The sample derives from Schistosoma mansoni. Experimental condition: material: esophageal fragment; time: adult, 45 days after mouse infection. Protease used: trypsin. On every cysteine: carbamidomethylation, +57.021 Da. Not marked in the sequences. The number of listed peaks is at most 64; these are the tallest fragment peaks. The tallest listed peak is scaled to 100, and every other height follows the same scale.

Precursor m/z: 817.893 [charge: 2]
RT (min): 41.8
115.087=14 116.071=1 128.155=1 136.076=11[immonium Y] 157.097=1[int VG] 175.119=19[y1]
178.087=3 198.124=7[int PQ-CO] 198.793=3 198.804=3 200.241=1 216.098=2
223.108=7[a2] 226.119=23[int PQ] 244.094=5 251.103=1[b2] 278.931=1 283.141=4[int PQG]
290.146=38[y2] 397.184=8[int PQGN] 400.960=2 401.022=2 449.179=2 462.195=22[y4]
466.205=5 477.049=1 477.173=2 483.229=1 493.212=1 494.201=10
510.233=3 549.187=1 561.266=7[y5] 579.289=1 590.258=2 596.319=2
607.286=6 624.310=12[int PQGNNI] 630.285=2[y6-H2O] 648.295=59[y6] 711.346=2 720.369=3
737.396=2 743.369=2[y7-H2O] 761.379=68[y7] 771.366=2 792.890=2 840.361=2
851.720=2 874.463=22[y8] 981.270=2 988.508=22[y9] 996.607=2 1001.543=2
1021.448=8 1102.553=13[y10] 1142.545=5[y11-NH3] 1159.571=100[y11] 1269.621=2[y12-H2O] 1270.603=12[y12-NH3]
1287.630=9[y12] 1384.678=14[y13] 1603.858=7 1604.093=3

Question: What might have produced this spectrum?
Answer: YSPQGNNIISVGDDR
Conf.: secure